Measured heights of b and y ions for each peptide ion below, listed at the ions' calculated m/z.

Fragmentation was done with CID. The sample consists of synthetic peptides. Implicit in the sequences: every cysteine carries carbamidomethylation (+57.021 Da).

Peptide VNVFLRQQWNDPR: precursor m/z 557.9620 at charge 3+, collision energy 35
(175.119 11) = y(1)
(194.103 1) = y(3)++
(214.119 19) = b(2)
(251.124 2) = y(4)++
(272.172 69) = y(2)
(313.187 17) = b(3)
(344.164 10) = y(5)++
(365.224 4) = b(6)++
(387.199 7) = y(3)
(408.193 4) = y(6)++
(429.253 20) = b(7)++
(460.255 8) = b(4)
(472.223 18) = y(7)++
(493.283 22) = b(8)++
(501.242 28) = y(4)
(550.273 28) = y(8)++
(573.340 12) = b(5)
(586.322 46) = b(9)++
(606.815 20) = y(9)++
(643.344 12) = b(10)++
(680.349 100) = y(10)++
(687.321 12) = y(5)
(700.857 62) = b(11)++
(729.884 81) = y(11)++
(749.383 8) = b(12)++
(786.905 11) = y(12)++
(815.379 4) = y(6)
(857.499 4) = b(7)
(943.438 2) = y(7)
(985.558 7) = b(8)

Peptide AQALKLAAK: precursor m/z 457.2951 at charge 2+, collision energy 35
(147.113 7) = y(1)
(200.103 32) = b(2)
(218.150 6) = y(2)
(265.687 1) = y(5)++
(271.140 19) = b(3)
(289.187 6) = y(3)
(313.205 2) = b(6)++
(322.229 1) = y(6)++
(348.724 2) = b(7)++
(357.747 16) = y(7)++
(384.224 10) = b(4)
(384.242 10) = b(8)++
(402.271 15) = y(4)
(421.777 12) = y(8)++
(512.319 6) = b(5)
(530.366 19) = y(5)
(625.403 10) = b(6)
(643.450 29) = y(6)
(696.440 21) = b(7)
(714.487 100) = y(7)
(767.477 20) = b(8)
(842.546 1) = y(8)

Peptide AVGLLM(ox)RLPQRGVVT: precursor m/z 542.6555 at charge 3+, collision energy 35
(171.113 3) = b(2)
(219.134 2) = y(2)
(228.134 2) = b(3)
(266.166 1) = y(5)++
(318.202 1) = y(3)
(330.195 1) = y(6)++
(341.218 4) = b(4)
(375.224 1) = y(4)
(379.223 4) = b(7)++
(435.765 11) = b(8)++
(454.302 20) = b(5)
(484.292 6) = b(9)++
(513.314 5) = y(9)++
(531.325 8) = y(5)
(548.321 1) = b(10)++
(586.832 13) = y(10)++
(601.338 2) = b(6)
(626.371 1) = b(11)++
(643.374 29) = y(11)++
(654.882 2) = b(12)++
(659.383 1) = y(6)
(699.916 3) = y(12)++
(704.416 28) = b(13)++
(728.427 100) = y(13)++
(753.951 58) = b(14)++
(756.436 13) = y(7)
(757.439 7) = b(7)
(777.961 1) = y(14)++
(869.520 3) = y(8)
(870.523 2) = b(8)
(967.576 1) = b(9)
(1025.621 1) = y(9)
(1095.634 1) = b(10)

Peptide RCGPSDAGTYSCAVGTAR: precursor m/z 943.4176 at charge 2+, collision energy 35
(317.139 2) = b(2)
(347.204 1) = y(3)
(374.160 1) = b(3)
(404.225 1) = y(4)
(471.213 1) = b(4)
(503.294 1) = y(5)
(533.225 1) = b(10)++
(543.256 1) = y(10)++
(558.245 3) = b(5)
(574.331 2) = y(6)
(607.285 1) = y(12)++
(673.272 77) = b(6)
(692.274 1) = b(13)++
(708.315 1) = y(14)++
(734.361 1) = y(7)
(741.809 1) = b(14)++
(744.309 2) = b(7)
(756.841 1) = y(15)++
(770.319 1) = b(15)++
(785.352 1) = y(16)++
(801.331 2) = b(8)
(820.843 1) = b(16)++
(821.393 3) = y(8)
(865.367 1) = y(17)++
(902.378 4) = b(9)
(984.457 2) = y(9)
(1065.442 2) = b(10)
(1085.504 1) = y(10)
(1142.526 4) = y(11)
(1152.474 2) = b(11)
(1213.563 100) = y(12)
(1312.505 1) = b(12)
(1328.590 2) = y(13)
(1383.542 3) = b(13)
(1415.622 1) = y(14)
(1482.610 4) = b(14)
(1512.675 2) = y(15)
(1539.631 1) = b(15)
(1569.696 4) = y(16)
(1640.679 1) = b(16)
(1711.716 2) = b(17)
(1729.727 4) = y(17)

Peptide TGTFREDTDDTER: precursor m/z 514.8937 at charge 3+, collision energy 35
(159.076 6) = b(2)
(175.119 3) = y(1)
(203.108 1) = y(3)++
(260.124 6) = b(3)
(282.150 1) = b(5)++
(304.162 4) = y(2)
(318.135 3) = y(5)++
(346.672 2) = b(6)++
(368.659 11) = y(6)++
(404.185 7) = b(7)++
(405.209 18) = y(3)
(407.193 1) = b(4)
(426.173 1) = y(7)++
(454.709 9) = b(8)++
(490.694 2) = y(8)++
(512.223 1) = b(9)++
(520.236 15) = y(4)
(563.294 1) = b(5)
(568.744 11) = y(9)++
(569.736 6) = b(10)++
(620.260 2) = b(11)++
(635.263 23) = y(5)
(642.279 30) = y(10)++
(692.802 100) = y(11)++
(721.313 27) = y(12)++
(736.311 12) = y(6)
(807.363 5) = b(7)
(851.338 1) = y(7)
(908.411 2) = b(8)
(980.380 1) = y(8)
(1023.438 1) = b(9)
(1138.465 1) = b(10)

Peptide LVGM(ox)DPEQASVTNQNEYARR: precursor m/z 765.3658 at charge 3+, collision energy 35
(270.181 1) = b(3)
(283.164 1) = y(4)++
(347.685 1) = y(5)++
(402.257 1) = y(3)
(404.707 1) = y(6)++
(417.217 2) = b(4)
(532.244 5) = b(5)
(565.320 1) = y(4)
(576.281 2) = y(9)++
(625.815 1) = y(10)++
(629.296 1) = b(6)
(669.331 5) = y(11)++
(694.363 1) = y(5)
(704.850 5) = y(12)++
(758.339 1) = b(7)
(808.406 1) = y(6)
(833.401 2) = y(14)++
(881.927 70) = y(15)++
(886.398 1) = b(8)
(936.465 1) = y(7)
(939.440 33) = y(16)++
(957.435 1) = b(9)
(1012.958 6) = y(17)++
(1041.469 100) = y(18)++
(1044.467 1) = b(10)
(1050.508 1) = y(8)
(1060.489 1) = b(19)++
(1091.003 2) = y(19)++
(1143.535 1) = b(11)
(1151.555 1) = y(9)
(1244.583 1) = b(12)
(1250.624 1) = y(10)
(1358.626 1) = b(13)
(1600.727 1) = b(15)
(1729.770 1) = b(16)
(1892.833 1) = b(17)

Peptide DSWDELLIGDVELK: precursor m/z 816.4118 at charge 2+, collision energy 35
(260.197 2) = y(2)
(387.224 1) = y(7)++
(389.146 7) = b(3)
(389.239 7) = y(3)
(488.308 6) = y(4)
(500.308 1) = y(9)++
(504.173 3) = b(4)
(564.829 1) = y(10)++
(603.335 21) = y(5)
(622.343 1) = y(11)++
(633.215 3) = b(5)
(660.356 100) = y(6)
(715.382 6) = y(12)++
(746.299 14) = b(6)
(758.898 1) = y(13)++
(773.440 45) = y(7)
(859.383 32) = b(7)
(886.524 25) = y(8)
(972.467 52) = b(8)
(999.608 9) = y(9)
(1029.489 13) = b(9)
(1128.651 4) = y(10)
(1144.516 3) = b(10)
(1243.584 14) = b(11)
(1243.678 14) = y(11)
(1372.627 5) = b(12)
(1485.711 6) = b(13)

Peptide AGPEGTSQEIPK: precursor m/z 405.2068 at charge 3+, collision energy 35
(129.066 14) = b(2)
(147.113 6) = y(1)
(179.128 1) = y(3)++
(226.119 2) = b(3)
(243.650 1) = y(4)++
(244.166 7) = y(2)
(355.161 11) = b(4)
(357.250 14) = y(3)
(401.719 1) = y(7)++
(412.183 12) = b(5)
(430.230 4) = y(8)++
(486.292 14) = y(4)
(494.751 3) = y(9)++
(513.230 3) = b(6)
(543.277 100) = y(10)++
(571.788 13) = y(11)++
(600.262 1) = b(7)
(614.351 2) = y(5)
(701.383 1) = y(6)
(728.321 1) = b(8)
(802.430 1) = y(7)
(857.364 1) = b(9)
(859.452 1) = y(8)
(970.448 1) = b(10)

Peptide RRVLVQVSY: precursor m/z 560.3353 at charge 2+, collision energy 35
(182.081 20) = y(1)
(263.185 3) = b(4)++
(269.113 25) = y(2)
(312.719 11) = b(5)++
(313.210 11) = b(2)
(368.182 14) = y(3)
(376.748 52) = b(6)++
(412.278 48) = b(3)
(426.282 36) = b(7)++
(469.798 100) = b(8)++
(482.285 3) = y(8)++
(496.240 8) = y(4)
(525.362 13) = b(4)
(595.309 1) = y(5)
(624.430 6) = b(5)
(708.393 4) = y(6)
(752.489 8) = b(6)
(807.461 3) = y(7)
(851.557 4) = b(7)
(938.589 10) = b(8)
(963.562 4) = y(8)